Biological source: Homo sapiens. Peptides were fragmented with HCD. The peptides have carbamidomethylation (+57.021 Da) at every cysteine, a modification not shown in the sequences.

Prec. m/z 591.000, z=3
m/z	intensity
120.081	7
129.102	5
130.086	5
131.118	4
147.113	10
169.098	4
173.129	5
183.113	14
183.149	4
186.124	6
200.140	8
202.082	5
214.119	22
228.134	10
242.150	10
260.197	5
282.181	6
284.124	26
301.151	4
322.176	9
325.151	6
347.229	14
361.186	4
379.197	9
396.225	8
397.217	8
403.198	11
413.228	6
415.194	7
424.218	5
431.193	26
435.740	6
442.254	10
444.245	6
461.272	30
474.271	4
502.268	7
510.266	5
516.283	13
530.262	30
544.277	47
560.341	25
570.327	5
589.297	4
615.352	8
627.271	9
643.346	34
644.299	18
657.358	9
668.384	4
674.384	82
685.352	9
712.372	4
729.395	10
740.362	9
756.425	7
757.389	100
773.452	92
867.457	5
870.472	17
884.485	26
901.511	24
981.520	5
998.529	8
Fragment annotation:
y(1): 147.11
y(2): 260.20
y(3): 347.23
y(4): 461.27
y(5): 560.34
y(6): 674.38
y(7): 773.45
y(8): 901.51
b(3): 282.18
b(5): 544.28
b(6): 643.35
b(7): 757.39
b(8): 870.47
b(9): 998.53
y(1)-H2O: 129.10
y(1)-NH3: 130.09
y(4)-NH3: 444.25
y(6)-NH3: 657.36
y(7)-NH3: 756.43
y(8)-NH3: 884.49
y(8)-H2O^2+: 442.25
b(4)-H2O: 379.20
b(7)-NH3: 740.36
a(2): 183.15
a(5): 516.28
a(6): 615.35
a(7): 729.40
PA internal: 169.10
VN-CO internal: 186.12
NL-CO internal: 200.14
NS internal: 202.08
VN internal: 214.12
NL internal: 228.13
LQ internal: 242.15
PAD internal: 284.12
VNS internal: 301.15
FVN internal: 361.19
NVNS internal: 415.19
PADF internal: 431.19
FVNL internal: 474.27
PADFV internal: 530.26
imm. F: 120.08
Potential peptides: {"IPADFVNLQVNVNSIK": 0.98}
Elemental formula: C80H131N21O24
Monoisotopic mass: 1769.9676 Da
Share of listed intensity explained: 84%
Protein: 2-hydroxyacyl-CoA lyase 1 (HACL1, Q9UJ83)
Residues: 170-185
Taxon: Homo sapiens
Precursor neutral mass: 1769.978 Da